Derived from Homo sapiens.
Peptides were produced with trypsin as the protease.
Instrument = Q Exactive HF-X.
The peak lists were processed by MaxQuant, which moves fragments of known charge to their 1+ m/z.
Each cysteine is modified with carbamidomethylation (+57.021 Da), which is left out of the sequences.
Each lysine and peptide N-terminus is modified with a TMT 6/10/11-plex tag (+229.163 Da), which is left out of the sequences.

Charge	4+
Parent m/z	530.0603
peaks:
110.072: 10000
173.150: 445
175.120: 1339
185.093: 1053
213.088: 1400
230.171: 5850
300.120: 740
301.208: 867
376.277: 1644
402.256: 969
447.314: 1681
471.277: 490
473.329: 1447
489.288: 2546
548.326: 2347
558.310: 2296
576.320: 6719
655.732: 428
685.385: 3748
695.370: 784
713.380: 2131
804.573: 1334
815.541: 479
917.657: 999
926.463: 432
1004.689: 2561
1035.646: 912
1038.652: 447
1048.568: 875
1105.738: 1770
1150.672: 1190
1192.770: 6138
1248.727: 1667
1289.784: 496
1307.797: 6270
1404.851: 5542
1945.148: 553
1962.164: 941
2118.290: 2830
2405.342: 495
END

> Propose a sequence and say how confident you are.
ATSSHPN(deam)STSLKAK
Assignment confidence: highly likely, 95%

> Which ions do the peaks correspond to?
110.072 (immonium H), 185.093 (int PN(deam)-CO), 213.088 (int PN(deam)), 230.171 (cleaved tag), 300.120 (int PN(deam)S), 301.208 (b1), 376.277 (y1), 402.256 (b2), 447.314 (y2), 471.277 (b3-H2O), 489.288 (b3), 548.326 (a4), 558.310 (b4-H2O), 576.320 (b4), 685.385 (a5), 695.370 (b5-H2O), 713.380 (b5), 804.573 (y3), 917.657 (y4), 1004.689 (y5), 1105.738 (y6), 1192.770 (y7), 1289.784 (y8-H2O), 1307.797 (y8), 1404.851 (y9)

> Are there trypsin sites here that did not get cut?
The enzyme failed to cut after K12, giving a count of 1.

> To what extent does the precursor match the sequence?
The calculated m/z comes out at 530.0597, for an error of +1.1 ppm.

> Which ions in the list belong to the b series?
b1, b2, b3, b4 and b5.

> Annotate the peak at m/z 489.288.
The signal at m/z 489.288 is annotated b3: the first 3 residues (ATS), charge 1+.